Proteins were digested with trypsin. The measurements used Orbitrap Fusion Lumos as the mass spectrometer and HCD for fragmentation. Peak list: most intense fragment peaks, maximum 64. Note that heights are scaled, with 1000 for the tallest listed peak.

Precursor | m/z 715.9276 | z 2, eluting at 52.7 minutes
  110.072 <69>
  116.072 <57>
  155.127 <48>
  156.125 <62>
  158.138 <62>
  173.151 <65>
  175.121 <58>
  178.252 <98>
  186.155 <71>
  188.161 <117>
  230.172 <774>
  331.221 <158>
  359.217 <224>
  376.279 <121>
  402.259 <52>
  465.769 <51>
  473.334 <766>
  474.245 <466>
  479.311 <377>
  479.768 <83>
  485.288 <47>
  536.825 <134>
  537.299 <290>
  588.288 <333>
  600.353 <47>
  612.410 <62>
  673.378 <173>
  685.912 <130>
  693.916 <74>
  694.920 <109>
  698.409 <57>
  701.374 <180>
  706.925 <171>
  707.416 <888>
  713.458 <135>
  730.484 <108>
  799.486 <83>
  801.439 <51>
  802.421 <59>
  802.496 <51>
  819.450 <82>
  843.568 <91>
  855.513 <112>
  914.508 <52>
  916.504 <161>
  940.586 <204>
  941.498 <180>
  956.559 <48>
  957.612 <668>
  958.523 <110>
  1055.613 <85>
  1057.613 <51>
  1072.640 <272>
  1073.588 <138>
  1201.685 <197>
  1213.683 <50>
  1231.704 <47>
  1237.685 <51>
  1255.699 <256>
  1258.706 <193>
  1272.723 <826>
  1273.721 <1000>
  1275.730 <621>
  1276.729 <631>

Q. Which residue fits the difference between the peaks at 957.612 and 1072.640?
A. The gap is 115.028, which matches aspartate (D), residue mass 115.027.

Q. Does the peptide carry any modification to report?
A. Yes. Reportable: a TMT 6/10/11-plex tag on the N-terminus and a TMT 6/10/11-plex tag on K8.

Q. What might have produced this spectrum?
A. (tmt)-EDNITRPK(tmt) - 99%

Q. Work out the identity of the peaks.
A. 230.172 intact tag, 331.221 a1, 359.217 b1, 376.279 y1, 473.334 y2, 474.245 b2, 479.311 y6++, 479.768 b6++, 485.288 internal-NITR, 536.825 y7++, 588.288 b3, 612.410 y3-NH3, 673.378 a4, 701.374 b4, 706.925 parent-H2O++, 707.416 parent-NH3++, 713.458 y4-NH3, 730.484 y4, 802.421 b5, 843.568 y5, 940.586 y6-NH3, 941.498 b6-NH3, 957.612 y6, 958.523 b6, 1055.613 y7-NH3, 1072.640 y7

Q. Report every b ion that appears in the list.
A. b1, b2, b3, b4, b5 and b6.